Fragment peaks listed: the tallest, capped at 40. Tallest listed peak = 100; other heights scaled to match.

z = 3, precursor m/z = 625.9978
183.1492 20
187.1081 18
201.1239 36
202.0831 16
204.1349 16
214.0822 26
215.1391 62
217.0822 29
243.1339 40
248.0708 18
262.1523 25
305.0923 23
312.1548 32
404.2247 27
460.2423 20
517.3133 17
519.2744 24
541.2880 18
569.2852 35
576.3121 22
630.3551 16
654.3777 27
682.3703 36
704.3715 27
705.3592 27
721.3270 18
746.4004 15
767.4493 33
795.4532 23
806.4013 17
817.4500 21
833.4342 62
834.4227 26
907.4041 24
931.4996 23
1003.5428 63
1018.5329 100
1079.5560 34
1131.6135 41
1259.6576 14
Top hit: IESLSSQLSNLQK(+57.02)ESR
Est. probability: 0.65
Lower-ranked matches: IESLSSQLSNLQKE(+57.02)SR, probability 0.10
Positional isomers that this scan does not fully resolve.
Measured neutral mass: 1874.972 Da
Peak labels (top candidate): 262.1523 y2, 576.3121 y4, 704.3715 y5, 817.4500 y6, 931.4996 y7, 1018.5329 y8, 1131.6135 y9, 243.1339 b2, 312.1548 b3-H2O, 215.1391 a2

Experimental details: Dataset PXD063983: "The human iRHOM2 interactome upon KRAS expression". Sample species: Homo sapiens. Conditions of this sample: material: cells (anti-HA immunoprecipitate); genotype: HA-iRhom2 wild type; treatment: KRAS G12V expression; medium: DMEM high glucose with 10% FBS; extract: anti-HA pull-down, on-bead tryptic digest. The sample was digested using trypsin. How were the spectra acquired? On Q Exactive, using HCD.